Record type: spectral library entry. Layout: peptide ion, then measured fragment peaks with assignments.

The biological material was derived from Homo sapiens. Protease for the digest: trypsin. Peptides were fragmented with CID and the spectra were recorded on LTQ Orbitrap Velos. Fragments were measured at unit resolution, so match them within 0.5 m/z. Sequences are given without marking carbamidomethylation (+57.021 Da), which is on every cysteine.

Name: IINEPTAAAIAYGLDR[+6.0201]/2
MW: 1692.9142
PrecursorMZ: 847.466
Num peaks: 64
341.3 6 b3
442.3 5 a4
466.3 15 y4
470.3 10 b4
613.0 16 y12²⁺
629.4 23 y5
630.5 4 y5+i
680.5 3
700.4 53 y6
701.4 12 y6+i
716.6 5
739.4 7 b7
740.5 4 b7+i
751.4 4
758.5 4
768.4 6
787.0 3
792.4 5 b8-H2O
794.4 6
802.5 3
807.2 7
808.0 14
810.4 9 b8
811.7 7
812.6 4
813.5 26 y7
814.5 10 y7+i
816.7 3
864.5 4 b9-NH3
881.4 10 b9
882.5 4 b9+i
884.5 35 y8
885.6 15 y8+i
896.6 7
897.5 5
898.4 4
955.5 37 y9
956.6 14 y9+i
963.6 3
968.4 4
969.7 11
977.5 5 b10-NH3
980.4 4
990.6 5
991.5 5
993.5 8
994.5 10 b10
995.5 4 b10+i
1026.4 20 y10
1027.4 12 y10+i
1065.6 5 b11
1066.5 3 b11+i
1127.7 7 y11
1128.7 4 y11+i
1206.7 4 y12-H2O
1211.7 4 b12-NH3
1223.7 5
1224.6 100 y12
1225.6 42 y12+i
1228.7 5 b12
1353.7 9 y13
1354.7 4 y13+i
1467.7 13 y14
1468.7 8 y14+i
Chance of being right: 0.99